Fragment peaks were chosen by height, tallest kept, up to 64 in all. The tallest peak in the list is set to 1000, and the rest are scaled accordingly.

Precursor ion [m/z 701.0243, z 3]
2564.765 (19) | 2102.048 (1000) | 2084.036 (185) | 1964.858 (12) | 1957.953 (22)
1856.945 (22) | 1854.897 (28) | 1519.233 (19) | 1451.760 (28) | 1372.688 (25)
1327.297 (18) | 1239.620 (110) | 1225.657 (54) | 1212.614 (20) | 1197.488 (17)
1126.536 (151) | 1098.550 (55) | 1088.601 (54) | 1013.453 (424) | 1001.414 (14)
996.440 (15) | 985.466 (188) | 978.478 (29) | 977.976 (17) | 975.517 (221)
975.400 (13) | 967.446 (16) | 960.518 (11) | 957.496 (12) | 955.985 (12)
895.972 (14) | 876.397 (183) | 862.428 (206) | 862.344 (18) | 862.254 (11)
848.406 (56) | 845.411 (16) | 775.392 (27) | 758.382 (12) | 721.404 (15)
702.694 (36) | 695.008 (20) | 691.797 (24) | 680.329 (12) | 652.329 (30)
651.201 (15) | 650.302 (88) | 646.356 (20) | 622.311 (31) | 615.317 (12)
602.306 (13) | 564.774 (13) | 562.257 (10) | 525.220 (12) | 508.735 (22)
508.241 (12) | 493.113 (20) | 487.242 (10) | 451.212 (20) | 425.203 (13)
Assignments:
- y6, 646.356
- y7, 775.392
- y8, 862.428
- y9, 975.517
- y10, 1088.601
- y11, 1225.657
- y13, 1451.760
- b3, 451.212
- b5, 650.302
- b7, 876.397
- b8, 1013.453
- b9, 1126.536
- b10, 1239.620
- b17^2, 977.976
- y7-NH3, 758.382
- y8-NH3, 845.411
- y9-H2O, 957.496
- b8-NH3, 996.440
- a5, 622.311
- a7, 848.406
- prec-H2O^3, 695.008
- internal MRAQ, 487.242
- b17^2 iso1, 978.478
Candidate: YMRAQPEHIISEGRGKTQ
Probability: 90%
Modified residues: none
Elemental formula: C89H145N29O28S
Calculated mass: 2100.0535 Da
Intensity explained: 47%
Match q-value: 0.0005
Organism: Mus musculus
Measured neutral mass: 2100.051 Da

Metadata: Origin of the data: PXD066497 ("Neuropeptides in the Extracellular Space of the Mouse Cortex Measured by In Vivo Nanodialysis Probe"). The sample was obtained from Mus musculus. Dialysate: collected in capillaries, C18 ZipTip cleanup. Tissue: three-step extraction (water, acidified acetone, 0.25% formic acid). nanoElute C18 column (75 µm x 150 mm), 0.1% formic acid/acetonitrile gradient, timsTOF Pro, DDA-PASEF or PRM-PASEF. Prep note: protease digestion skipped. The instrument used was timsTOF Pro.